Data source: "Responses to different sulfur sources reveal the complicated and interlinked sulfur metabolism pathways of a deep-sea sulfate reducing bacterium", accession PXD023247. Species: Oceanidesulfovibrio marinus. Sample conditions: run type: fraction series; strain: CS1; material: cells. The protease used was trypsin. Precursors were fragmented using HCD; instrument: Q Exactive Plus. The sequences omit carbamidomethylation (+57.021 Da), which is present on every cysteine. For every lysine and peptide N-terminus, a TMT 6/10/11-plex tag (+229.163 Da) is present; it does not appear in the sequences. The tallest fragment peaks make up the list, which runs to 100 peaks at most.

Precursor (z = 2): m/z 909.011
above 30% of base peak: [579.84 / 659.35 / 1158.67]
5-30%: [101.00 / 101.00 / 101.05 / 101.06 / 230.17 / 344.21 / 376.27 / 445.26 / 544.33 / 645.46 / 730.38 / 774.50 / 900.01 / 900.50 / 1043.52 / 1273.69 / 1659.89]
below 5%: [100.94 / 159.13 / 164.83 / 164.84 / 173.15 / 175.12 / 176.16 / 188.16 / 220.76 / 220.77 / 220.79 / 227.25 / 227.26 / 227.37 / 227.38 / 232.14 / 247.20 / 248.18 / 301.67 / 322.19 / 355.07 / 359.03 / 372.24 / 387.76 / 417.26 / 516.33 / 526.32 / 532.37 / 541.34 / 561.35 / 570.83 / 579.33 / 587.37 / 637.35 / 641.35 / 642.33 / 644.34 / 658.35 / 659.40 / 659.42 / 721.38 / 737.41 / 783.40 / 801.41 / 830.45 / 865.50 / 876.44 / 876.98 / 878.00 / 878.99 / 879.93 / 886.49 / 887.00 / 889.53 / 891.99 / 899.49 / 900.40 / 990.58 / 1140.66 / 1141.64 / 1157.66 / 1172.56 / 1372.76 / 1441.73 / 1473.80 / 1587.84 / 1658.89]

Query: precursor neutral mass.
The neutral mass is 1816.007 Da, from (m/z − 1.00728) × 2.

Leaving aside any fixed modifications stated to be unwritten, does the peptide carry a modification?
None.

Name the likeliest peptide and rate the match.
{"NTVDPATDELRK": "99%"}

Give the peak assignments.
230.17 tag ion
344.21 b1
376.27 y1
417.26 a2
445.26 b2
516.33 a3
526.32 b3-H2O
532.37 y2
544.33 b3
570.83 y8-H2O(2+)
579.84 y8(2+)
637.35 y9(2+)
641.35 b4-H2O
642.33 b4-NH3
645.46 y3
659.35 b4
721.38 b11(2+)
737.41 y11(2+)
774.50 y4
889.53 y5
900.01 precursor-H2O(2+)
900.50 precursor-NH3(2+)
990.58 y6
1043.52 b8
1140.66 y8-H2O
1141.64 y8-NH3
1158.67 y8
1172.56 b9
1273.69 y9
1372.76 y10
1441.73 b11
1473.80 y11

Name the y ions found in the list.
y1, y2, y3, y4, y5, y6, y8, y9, y10 and y11.

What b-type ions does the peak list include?
b1, b2, b3, b4, b8, b9 and b11.

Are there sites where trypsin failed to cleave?
Yes: after R11 (1 in all).